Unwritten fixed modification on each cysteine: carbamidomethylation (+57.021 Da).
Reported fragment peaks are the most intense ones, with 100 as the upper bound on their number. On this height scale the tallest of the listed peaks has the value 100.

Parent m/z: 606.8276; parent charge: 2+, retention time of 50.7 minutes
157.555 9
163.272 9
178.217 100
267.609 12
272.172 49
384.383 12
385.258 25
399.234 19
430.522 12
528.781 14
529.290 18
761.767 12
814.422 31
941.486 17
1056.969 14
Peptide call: VGK(gg)ENWLPR
Probability: 99%
Molecular formula: C54H85N17O15
Calculated monoisotopic mass: 1211.6411 Da
Precursor error: -0.4 ppm
Organism: Homo sapiens
Order not fixed by the main ion series: V1-G2, E4-W6, P8-R9
Fragment matches:
272.17 → y2
814.42 → y6
385.26 → y3
399.23 → b3
941.49 → b7
528.78 → y7(2+)

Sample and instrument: Source species: Homo sapiens. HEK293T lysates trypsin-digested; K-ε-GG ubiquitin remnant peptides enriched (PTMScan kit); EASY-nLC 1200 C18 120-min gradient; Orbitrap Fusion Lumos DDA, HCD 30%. Sample conditions: strain: HEK293T; material: cells; extract: K-ε-GG ubiquitin remnant peptide enrichment. Digested with trypsin. Acquisition: HCD on Orbitrap Fusion Lumos.